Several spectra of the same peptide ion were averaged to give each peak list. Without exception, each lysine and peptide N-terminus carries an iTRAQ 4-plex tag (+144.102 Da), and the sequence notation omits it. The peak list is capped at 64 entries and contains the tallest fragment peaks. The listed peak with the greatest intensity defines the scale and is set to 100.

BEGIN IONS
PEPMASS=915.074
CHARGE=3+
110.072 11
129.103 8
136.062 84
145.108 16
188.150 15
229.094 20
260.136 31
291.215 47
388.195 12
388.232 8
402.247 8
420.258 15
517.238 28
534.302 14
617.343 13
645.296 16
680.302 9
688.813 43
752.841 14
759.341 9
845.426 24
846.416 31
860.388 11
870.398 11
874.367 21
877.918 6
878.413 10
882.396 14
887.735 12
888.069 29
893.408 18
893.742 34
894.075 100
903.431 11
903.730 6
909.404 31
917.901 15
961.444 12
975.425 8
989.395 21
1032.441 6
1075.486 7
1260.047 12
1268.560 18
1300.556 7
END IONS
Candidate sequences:
1) DQEQNDDKDQTNDNNM[Oxidation]NEK [99%]
Mods: oxidation on M16; Calculated mass: 2742.2000 Da; Share of listed intensity explained: 58%; Bonds covered: 14 of 18; Order taken from the database: K8-D9, T11-N12, N14-M16
Ion assignments:
m/z 145.108: tag ion
m/z 260.136: b1
m/z 291.215: y1
m/z 388.195: b2
m/z 402.247: y2-18
m/z 420.258: y2
m/z 517.238: b3
m/z 534.302: y3
m/z 617.343: y4-64
m/z 645.296: b4
m/z 680.302: b9-17^2
m/z 688.813: b9^2
m/z 752.841: b10^2
m/z 759.341: b5
m/z 845.426: y6-64
m/z 860.388: b12^2
m/z 874.367: b6
m/z 877.918: y12^2
m/z 878.413: y12^2 M+1
m/z 893.742: prec-64^3
m/z 894.075: prec-64^3 M+1
m/z 917.901: b13^2
m/z 989.395: b7

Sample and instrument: This one is from Plasmodium falciparum. Ions fragmented via HCD.